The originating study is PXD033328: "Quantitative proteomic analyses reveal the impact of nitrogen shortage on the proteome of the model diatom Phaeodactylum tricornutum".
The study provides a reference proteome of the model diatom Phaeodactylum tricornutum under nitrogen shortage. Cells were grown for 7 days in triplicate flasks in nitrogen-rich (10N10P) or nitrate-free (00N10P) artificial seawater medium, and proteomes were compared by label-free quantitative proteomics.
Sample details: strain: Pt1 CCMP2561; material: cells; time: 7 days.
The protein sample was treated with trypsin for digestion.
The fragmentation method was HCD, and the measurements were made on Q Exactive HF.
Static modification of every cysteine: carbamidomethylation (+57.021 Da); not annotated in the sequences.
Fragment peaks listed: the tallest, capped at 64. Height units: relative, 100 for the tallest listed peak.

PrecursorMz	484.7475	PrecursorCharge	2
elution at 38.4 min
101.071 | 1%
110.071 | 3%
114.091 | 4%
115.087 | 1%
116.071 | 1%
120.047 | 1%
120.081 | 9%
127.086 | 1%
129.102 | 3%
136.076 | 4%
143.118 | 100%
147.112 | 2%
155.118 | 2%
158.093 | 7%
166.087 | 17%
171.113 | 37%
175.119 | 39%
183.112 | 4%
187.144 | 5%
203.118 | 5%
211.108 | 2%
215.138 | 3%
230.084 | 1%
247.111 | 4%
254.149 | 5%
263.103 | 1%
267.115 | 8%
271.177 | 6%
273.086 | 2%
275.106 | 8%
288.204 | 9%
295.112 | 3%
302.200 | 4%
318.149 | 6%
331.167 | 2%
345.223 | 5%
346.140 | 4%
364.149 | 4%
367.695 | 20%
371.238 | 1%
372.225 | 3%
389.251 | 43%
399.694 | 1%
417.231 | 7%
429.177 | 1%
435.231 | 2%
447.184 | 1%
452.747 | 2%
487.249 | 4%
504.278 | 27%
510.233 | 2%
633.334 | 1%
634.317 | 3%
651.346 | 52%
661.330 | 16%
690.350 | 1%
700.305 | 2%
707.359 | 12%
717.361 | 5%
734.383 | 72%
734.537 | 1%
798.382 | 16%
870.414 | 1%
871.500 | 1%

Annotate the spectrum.
175.119 [y1 +R], 288.204 [y2 +L], 389.251 [y3 +T], 504.278 [y4 +D], 651.346 [y5 +F], 798.382 [y6 +M[Oxidation]], 399.694 [y6++], 171.113 [b2 +AV], 318.149 [b3 +M[Oxidation]], 158.093 [y1-NH3], 271.177 [y2-NH3], 371.238 [y3-H2O], 372.225 [y3-NH3], 487.249 [y4-NH3], 633.334 [y5-H2O], 634.317 [y5-NH3], 734.383 [y6-CH4SO], 367.695 [y6-CH4SO++], 254.149 [b3-CH4SO], 143.118 [a2], 452.747 [parent-CH4SO++], 187.144 [TL-CO internal], 215.138 [TL internal], 247.111 [VM[Oxidation] internal], 263.103 [FD internal], 267.115 [M[Oxidation]F-CO internal], 295.112 [M[Oxidation]F internal], 346.140 [FDT-H2O internal], 364.149 [FDT internal], 120.081 [imm F]

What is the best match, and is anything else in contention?
AVM[Oxidation]FDTLR
Estimated confidence: 0.99
Other candidates: none in contention

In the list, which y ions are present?
y1, y2, y3, y4, y5 and y6.

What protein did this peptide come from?
Prohibitin (PTTT1_LOCUS23297, A0A8J9S9C4), residues 36 to 43 (not unique: other genes encoding it, 1).

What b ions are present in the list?
b2 and b3.